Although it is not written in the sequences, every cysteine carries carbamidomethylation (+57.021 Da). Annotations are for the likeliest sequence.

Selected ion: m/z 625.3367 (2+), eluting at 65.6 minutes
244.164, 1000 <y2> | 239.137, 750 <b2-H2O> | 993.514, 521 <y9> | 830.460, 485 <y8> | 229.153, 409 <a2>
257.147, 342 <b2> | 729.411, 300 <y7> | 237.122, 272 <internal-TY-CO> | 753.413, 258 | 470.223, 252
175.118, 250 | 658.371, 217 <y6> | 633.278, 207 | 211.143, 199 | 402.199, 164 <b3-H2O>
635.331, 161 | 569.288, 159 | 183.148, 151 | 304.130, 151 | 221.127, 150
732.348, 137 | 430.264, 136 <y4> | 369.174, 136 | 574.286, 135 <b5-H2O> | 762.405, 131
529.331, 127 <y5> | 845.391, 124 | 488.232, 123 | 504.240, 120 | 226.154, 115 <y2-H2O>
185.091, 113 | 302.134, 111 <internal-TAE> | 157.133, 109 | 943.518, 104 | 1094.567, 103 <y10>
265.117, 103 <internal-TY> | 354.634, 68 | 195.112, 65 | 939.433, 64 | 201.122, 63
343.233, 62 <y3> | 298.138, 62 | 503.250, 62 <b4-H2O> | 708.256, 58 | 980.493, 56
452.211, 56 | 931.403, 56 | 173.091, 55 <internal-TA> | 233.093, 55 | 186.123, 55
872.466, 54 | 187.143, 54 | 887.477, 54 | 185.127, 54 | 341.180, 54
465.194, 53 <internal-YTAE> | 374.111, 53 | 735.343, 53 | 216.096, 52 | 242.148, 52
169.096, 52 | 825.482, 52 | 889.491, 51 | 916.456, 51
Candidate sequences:
- (ac)-LTYTAEVSVPK (prob. 0.99)
Calculated monoisotopic mass: 1248.6602 Da | Precursor error: -1.1 ppm | Explained intensity: 56% | Bonds covered: 9 of 10 | Organism: Homo sapiens | Measured neutral mass: 1248.659 Da | Stretches of unproven order: P10-K11

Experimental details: The sample under study is from Homo sapiens. The sample: material: monocyte culture supernatant (secretome); method: SDS-PAGE in-gel digest, nanoLC-MS/MS Q Exactive HCD, label-free. Proteins were proteolysed with trypsin. MS/MS fragmentation: HCD.